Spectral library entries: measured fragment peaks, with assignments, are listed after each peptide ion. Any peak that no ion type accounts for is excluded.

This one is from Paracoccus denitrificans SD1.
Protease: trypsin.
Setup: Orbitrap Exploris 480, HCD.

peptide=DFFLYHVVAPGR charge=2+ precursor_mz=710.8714
(110.072) 15 (imm. H)
(120.081) 41 (imm. F)
(175.119) 8 (y_1)
(209.140) 5 (HV-CO internal)
(233.165) 4 (FL-CO internal)
(235.108) 34 (a_2)
(237.135) 8 (HV internal)
(261.159) 6 (FL internal)
(263.102) 66 (b_2)
(273.135) 4 (YH-CO internal)
(295.144) 5 (FF internal)
(301.130) 12 (YH internal)
(312.167) 11 (y_3-NH3)
(329.193) 32 (y_3)
(368.216) 36 (y_7++)
(400.233) 32 (y_4)
(410.171) 86 (b_3)
(414.214) 4 (LYH internal)
(449.748) 21 (y_8++)
(495.260) 4 (a_4)
(499.299) 67 (y_5)
(506.290) 13 (y_9++)
(523.255) 26 (b_4)
(579.824) 23 (y_10++)
(598.367) 69 (y_6)
(653.357) 10 (y_11++)
(686.319) 7 (b_5)
(702.361) 4 (p-NH3++)
(735.425) 100 (y_7)
(795.385) 7 (a_6)
(823.377) 19 (b_6)
(894.449) 5 (a_7)
(898.489) 80 (y_8)
(922.444) 16 (b_7)
(1011.572) 31 (y_9)
(1021.516) 12 (b_8)
(1092.552) 7 (b_9)
(1158.642) 12 (y_10)
Posterior probability: 0.99

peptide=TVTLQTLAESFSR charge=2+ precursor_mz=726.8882
(101.071) 16 (imm. Q)
(120.081) 6 (imm. F)
(173.128) 100 (a_2)
(175.119) 13 (y_1)
(187.144) 32 (TL-CO internal)
(201.123) 70 (b_2)
(212.103) 5 (QT-H2O internal)
(215.139) 23 (TL internal)
(230.113) 6 (QT internal)
(242.150) 7 (LQ internal)
(262.151) 7 (y_2)
(284.160) 41 (b_3-H2O)
(302.171) 46 (b_3)
(325.187) 6 (TLQ-H2O internal)
(343.198) 14 (TLQ internal)
(397.245) 22 (b_4-H2O)
(409.218) 5 (y_3)
(415.256) 5 (b_4)
(496.251) 26 (y_4)
(510.760) 15 (y_9-H2O++)
(617.827) 5 (y_11-H2O++)
(625.295) 26 (y_5)
(696.331) 67 (y_6)
(809.414) 45 (y_7)
(910.462) 96 (y_8)
(1020.512) 13 (y_9-H2O)
(1021.499) 18 (y_9-NH3)
(1038.521) 85 (y_9)
(1151.607) 32 (y_10)
(1252.653) 54 (y_11)
Posterior probability: 0.99

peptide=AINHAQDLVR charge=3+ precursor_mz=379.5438
(84.045) 5 (imm. Q-NH3)
(86.097) 100 (imm. L/I)
(110.072) 24 (imm. H)
(157.134) 88 (a_2)
(175.119) 23 (y_1)
(185.129) 9 (b_2)
(209.103) 3 (HA internal)
(224.114) 7 (NH-CO internal)
(252.109) 29 (NH internal)
(274.187) 9 (y_2)
(323.145) 6 (NHA internal)
(387.271) 14 (y_3)
(419.730) 28 (y_7++)
(468.239) 24 (y_8-NH3++)
(476.751) 30 (y_8++)
(502.299) 16 (y_4)
(524.779) 7 (y_9-NH3++)
(533.295) 7 (y_9++)
(630.357) 16 (y_5)
(701.393) 38 (y_6)
(838.447) 3 (y_7)
Posterior probability: 0.99